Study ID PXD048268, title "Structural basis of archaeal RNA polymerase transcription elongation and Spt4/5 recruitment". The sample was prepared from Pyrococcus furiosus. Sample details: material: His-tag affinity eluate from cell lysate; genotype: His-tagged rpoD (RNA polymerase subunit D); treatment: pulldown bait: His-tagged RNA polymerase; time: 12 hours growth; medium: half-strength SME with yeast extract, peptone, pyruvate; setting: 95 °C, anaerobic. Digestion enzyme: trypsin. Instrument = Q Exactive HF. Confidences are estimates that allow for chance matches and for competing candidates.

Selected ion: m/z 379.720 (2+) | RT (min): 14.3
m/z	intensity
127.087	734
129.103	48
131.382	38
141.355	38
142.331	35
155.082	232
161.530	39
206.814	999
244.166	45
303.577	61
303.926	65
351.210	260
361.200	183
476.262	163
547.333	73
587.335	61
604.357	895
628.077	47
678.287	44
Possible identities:
1) GPGFRPK	high
Modified residues: none
Molecular formula: C35H55N11O8
Theoretical neutral mass: 757.4235 Da
Backbone bonds with an ion: 4 of 6
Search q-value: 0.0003
Protein: Small ribosomal subunit protein eS6 (rps6e, Q8U3H8)
Species: Pyrococcus furiosus
Neutral mass: 757.425 Da
Order not shown by the fragments: F4-R5, P6-K7
Matched peaks:
127.087 a(2)
129.103 y(1)-H2O
155.082 b(2)
244.166 y(2)
351.210 y(6)++
361.200 int GFR
547.333 y(4)
587.335 y(5)-NH3
604.357 y(5)